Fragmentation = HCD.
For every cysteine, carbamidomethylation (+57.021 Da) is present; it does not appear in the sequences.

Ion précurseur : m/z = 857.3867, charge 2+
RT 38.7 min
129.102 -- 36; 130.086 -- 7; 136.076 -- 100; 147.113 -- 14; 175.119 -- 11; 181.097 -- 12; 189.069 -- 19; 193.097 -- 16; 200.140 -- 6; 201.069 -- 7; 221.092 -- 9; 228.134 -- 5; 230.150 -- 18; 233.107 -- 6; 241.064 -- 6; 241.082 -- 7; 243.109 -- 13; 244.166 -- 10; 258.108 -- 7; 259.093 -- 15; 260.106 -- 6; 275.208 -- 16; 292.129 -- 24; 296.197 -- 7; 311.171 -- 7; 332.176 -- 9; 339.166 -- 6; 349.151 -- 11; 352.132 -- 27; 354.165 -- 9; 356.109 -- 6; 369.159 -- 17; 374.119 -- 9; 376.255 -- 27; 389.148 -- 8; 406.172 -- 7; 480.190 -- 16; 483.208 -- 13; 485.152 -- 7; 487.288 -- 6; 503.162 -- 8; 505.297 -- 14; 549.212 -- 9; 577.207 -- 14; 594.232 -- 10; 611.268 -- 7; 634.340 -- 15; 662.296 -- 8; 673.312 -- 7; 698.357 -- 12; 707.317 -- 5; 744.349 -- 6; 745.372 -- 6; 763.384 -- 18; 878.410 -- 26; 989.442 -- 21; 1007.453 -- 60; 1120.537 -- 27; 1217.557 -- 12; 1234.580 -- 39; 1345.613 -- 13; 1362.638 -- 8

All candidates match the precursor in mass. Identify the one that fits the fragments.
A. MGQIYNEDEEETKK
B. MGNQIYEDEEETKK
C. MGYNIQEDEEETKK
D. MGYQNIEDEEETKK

Pick D, MGYQNIEDEEETKK. Series b and y, matched ions: 10 for A, 10 for B, 12 for C and 16 for D.

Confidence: firm, 99%
Labelled peaks: {"147.113": "y1+ +K", "275.208": "y2+ +K", "376.255": "y3+ +T", "505.297": "y4+ +E", "634.340": "y5+ +E", "763.384": "y6+ +E", "878.410": "y7+ +D", "1007.453": "y8+ +E", "1120.537": "y9+ +I", "1234.580": "y10+ +N", "1362.638": "y11+ +Q", "189.069": "b2+ +MG", "352.132": "b3+ +Y", "480.190": "b4+ +Q", "594.232": "b5+ +N", "707.317": "b6+ +I", "129.102": "y1-H2O+", "130.086": "y1-NH3+", "487.288": "y4-H2O+", "745.372": "y6-H2O+", "989.442": "y8-H2O+", "1217.557": "y10-NH3+", "1345.613": "y11-NH3+", "673.312": "y11-NH3++", "577.207": "b5-NH3+", "193.097": "int. GY-CO", "200.140": "int. NI-CO", "221.092": "int. GY", "228.134": "int. NI", "230.150": "int. TK", "241.082": "int. EE-H2O", "243.109": "int. QN", "259.093": "int. EE", "292.129": "int. YQ", "349.151": "int. GYQ", "356.109": "int. EDE-H2O", "374.119": "int. EDE", "406.172": "int. YQN", "503.162": "int. EDEE", "136.076": "immonium Y"}